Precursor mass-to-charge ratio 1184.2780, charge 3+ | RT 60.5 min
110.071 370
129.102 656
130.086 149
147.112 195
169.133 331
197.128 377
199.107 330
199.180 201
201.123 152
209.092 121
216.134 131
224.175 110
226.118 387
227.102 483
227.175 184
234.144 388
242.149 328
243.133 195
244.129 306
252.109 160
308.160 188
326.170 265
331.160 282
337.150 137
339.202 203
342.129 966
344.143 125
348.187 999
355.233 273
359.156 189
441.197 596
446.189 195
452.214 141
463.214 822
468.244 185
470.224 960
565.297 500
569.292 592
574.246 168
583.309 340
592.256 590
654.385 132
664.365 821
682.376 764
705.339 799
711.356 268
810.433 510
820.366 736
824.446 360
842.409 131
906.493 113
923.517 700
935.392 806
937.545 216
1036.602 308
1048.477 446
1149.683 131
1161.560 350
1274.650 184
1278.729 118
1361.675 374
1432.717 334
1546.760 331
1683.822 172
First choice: VPEDKLQIIIEVTEM(+15.99)LHNASLLIDDIEDNSK [firm]
PTMs: oxidation on M15
Bonds covered: 25 of 30
Protein match: Geranylgeranyl pyrophosphate synthase (GGPS1, O95749)
Location: 41-71
Observed mass: 3549.812 Da
What each peak is:
110.07: imm. H
129.10: y1-H2O
130.09: y1-NH3
147.11: y1
169.13: a2
197.13: b2
199.11: internal PE-CO
199.18: internal II-CO
201.12: internal VT
209.09: internal PE-H2O
216.13: y2-H2O
227.10: internal PE
227.18: internal II
234.14: y2
242.15: internal LQ
243.13: internal IE
244.13: internal DK
252.11: internal HN
308.16: b3-H2O
326.17: b3
331.16: y3-NH3
342.13: internal PED
344.14: internal IDD
348.19: y3
355.23: internal LQI
441.20: b4
446.19: y4-NH3
463.21: y4
470.22: internal PEDK
569.29: b5
574.25: y5-H2O
583.31: internal PEDKL
592.26: y5
654.39: a6
664.37: b6-H2O
682.38: b6
705.34: y6
810.43: b7
820.37: y7
842.41: y15++
906.49: b8-NH3
923.52: b8
935.39: y8
1036.60: b9
1048.48: y9
1149.68: b10
1161.56: y10
1274.65: y11
1278.73: b11
1361.68: y12
1432.72: y13
1546.76: y14
1683.82: y15

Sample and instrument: The material is from Homo sapiens. The proteins underwent trypsin digestion. MS/MS fragmentation: HCD.